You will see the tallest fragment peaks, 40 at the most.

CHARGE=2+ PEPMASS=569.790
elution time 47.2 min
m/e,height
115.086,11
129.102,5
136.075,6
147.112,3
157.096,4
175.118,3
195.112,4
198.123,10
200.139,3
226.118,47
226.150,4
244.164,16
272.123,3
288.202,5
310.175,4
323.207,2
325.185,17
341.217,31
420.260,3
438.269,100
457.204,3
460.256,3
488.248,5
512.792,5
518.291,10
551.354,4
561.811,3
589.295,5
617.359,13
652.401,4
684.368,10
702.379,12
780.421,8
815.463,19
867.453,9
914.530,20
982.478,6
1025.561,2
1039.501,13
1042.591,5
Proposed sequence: VGDSYVTELR
Conf.: 99%
Mods: none
Elemental formula: C49H79N13O18
Explained intensity: 19%
Cleavages seen: 8 of 9
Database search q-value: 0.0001
Species: Vibrio cholerae
Peak annotations:
129.102	a2
136.075	Imm-Y
157.096	b2
175.118	y1
272.123	b3
288.202	y2
518.291	y4
617.359	y5
780.421	y6
867.453	y7
982.478	y8
1039.501	y9

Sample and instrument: Organism of origin: Vibrio cholerae O1 biovar El Tor str. N16961. Experimental condition: material: cell lysate immunoprecipitate; genotype: wild type with SPA-tagged vcdP over-expression plasmid; treatment: anti-FLAG pull-down; medium: LB; time: mid-log phase. Peptides were produced with trypsin as the protease. MS instrument: Q Exactive Plus | fragmentation: HCD.